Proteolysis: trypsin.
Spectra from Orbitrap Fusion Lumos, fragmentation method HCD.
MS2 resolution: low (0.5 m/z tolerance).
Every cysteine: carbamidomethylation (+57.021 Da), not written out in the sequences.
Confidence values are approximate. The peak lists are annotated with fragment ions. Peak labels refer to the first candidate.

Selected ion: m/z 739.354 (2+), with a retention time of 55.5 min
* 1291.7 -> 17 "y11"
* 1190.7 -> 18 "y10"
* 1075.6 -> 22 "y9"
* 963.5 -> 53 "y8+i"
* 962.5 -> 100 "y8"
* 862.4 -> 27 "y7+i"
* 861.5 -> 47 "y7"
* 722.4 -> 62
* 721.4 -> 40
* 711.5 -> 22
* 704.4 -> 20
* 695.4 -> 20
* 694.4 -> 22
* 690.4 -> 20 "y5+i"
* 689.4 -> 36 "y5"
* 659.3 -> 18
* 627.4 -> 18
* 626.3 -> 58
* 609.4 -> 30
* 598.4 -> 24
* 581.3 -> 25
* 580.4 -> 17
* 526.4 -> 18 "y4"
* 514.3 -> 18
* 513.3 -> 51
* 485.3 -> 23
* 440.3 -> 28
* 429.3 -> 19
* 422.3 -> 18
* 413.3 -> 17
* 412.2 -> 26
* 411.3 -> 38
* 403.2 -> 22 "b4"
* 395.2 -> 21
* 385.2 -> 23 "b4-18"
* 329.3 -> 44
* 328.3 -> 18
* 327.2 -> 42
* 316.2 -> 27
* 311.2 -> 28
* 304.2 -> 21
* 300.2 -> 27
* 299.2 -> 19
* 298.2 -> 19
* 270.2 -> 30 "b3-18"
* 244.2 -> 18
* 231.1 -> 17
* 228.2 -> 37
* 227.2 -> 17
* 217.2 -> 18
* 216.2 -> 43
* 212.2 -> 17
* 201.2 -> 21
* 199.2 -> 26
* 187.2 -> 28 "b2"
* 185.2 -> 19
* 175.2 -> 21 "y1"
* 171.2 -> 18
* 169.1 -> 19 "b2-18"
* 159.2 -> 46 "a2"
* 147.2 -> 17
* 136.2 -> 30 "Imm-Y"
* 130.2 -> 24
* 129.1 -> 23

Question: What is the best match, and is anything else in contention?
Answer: VSTDITGDYFFGR, 0.99